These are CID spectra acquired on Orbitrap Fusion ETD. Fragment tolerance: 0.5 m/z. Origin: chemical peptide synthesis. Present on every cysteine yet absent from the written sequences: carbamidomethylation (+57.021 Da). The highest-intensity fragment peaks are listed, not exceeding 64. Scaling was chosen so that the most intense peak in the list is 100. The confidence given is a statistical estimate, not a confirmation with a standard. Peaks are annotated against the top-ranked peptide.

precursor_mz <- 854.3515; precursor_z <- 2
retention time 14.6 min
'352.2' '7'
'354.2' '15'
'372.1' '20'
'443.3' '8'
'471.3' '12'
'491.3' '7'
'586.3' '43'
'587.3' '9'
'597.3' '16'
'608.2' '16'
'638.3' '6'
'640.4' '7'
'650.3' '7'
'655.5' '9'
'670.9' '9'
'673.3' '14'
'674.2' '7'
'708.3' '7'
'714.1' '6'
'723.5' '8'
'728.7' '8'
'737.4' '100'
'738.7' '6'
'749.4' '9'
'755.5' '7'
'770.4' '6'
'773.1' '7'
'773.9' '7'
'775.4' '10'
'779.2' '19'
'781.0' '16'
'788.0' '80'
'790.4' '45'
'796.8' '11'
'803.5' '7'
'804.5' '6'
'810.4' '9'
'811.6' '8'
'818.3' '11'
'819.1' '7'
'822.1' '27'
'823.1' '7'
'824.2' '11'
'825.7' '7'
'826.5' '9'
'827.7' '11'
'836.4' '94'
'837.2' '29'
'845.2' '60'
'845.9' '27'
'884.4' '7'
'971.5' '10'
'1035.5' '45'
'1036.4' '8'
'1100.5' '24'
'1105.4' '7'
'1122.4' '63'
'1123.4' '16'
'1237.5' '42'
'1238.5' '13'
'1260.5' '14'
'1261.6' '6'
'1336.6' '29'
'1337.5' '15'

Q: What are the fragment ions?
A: 737.4 y6 or y13^2+, 788.0 b14^2+, 1122.4 y10, 845.2 prec-H2O^2+, 1035.5 y9, 586.3 b5, 1237.5 y11, 1336.6 y12, 1100.5 b10, 372.1 b3, 781.0 y14^2+, 1123.4 y10 13C, 608.2 y5, 354.2 b3-H2O, 1337.5 y12 13C, 673.3 b6, 1260.5 b11, 1238.5 y11 13C, 471.3 b4, 824.2 y7, 971.5 b9, 587.3 b5 13C, 443.3 a4, 723.5 b13^2+, 1036.4 y9 13C, 884.4 b8, 674.2 b6 13C, 1105.4 y10-NH3, 770.4 b7, 1261.6 b11 13C

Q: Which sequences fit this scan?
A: FSHVDSPNSECKGED (secure)

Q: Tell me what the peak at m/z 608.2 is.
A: The peak at m/z 608.2 is assigned to y5, which represents the last 5 residues (CKGED), charge 1+.

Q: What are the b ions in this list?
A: b3, b4, b5, b6, b7, b8, b9, b10, b11, b13 and b14.

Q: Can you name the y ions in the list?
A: y5, y7, y9, y10, y11, y12 and y14.